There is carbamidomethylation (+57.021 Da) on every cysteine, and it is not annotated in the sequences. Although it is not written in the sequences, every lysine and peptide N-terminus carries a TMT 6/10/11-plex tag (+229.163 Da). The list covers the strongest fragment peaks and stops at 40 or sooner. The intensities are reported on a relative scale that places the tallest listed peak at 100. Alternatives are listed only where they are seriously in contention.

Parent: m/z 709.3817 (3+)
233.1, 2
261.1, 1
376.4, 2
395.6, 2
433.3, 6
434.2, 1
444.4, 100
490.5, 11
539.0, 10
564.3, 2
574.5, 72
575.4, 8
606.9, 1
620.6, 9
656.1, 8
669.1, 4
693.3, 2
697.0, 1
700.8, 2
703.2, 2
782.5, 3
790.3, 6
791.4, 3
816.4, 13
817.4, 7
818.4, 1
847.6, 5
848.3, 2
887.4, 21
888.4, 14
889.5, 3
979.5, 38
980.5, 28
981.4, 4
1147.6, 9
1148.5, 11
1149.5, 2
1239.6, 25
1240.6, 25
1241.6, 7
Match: SLSEGLYPYPPEMGK (confident, 99%)
Precursor mass error: +2.9 ppm
Share of listed intensity explained: 88%
Protein match: Tensin-2 (TNS2, Q63HR2)
Position in protein: 646-660
Organism: Homo sapiens
Measured neutral mass: 2125.123 Da
Residues the ladder does not order: S1-L6
Assigned peaks: 376.4 = y1, 433.3 = y2, 434.2 = y2 isotope, 444.4 = y6++, 490.5 = b7++, 539.0 = b8++, 564.3 = y3, 574.5 = y8++, 620.6 = b9++, 656.1 = y9++, 693.3 = y4, 790.3 = y5, 791.4 = y5 isotope, 816.4 = b6, 817.4 = b6 isotope, 847.6 = b13++, 887.4 = y6, 888.4 = y6 isotope, 979.5 = b7, 980.5 = b7 isotope, 1147.6 = y8, 1239.6 = b9, 1240.6 = b9 isotope

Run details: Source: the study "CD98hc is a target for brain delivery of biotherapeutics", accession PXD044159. The specimen is from Homo sapiens. Proteolysis was carried out with trypsin. Data were collected with CID fragmentation on Orbitrap Fusion. Fragment m/z values are accurate only to about 0.5.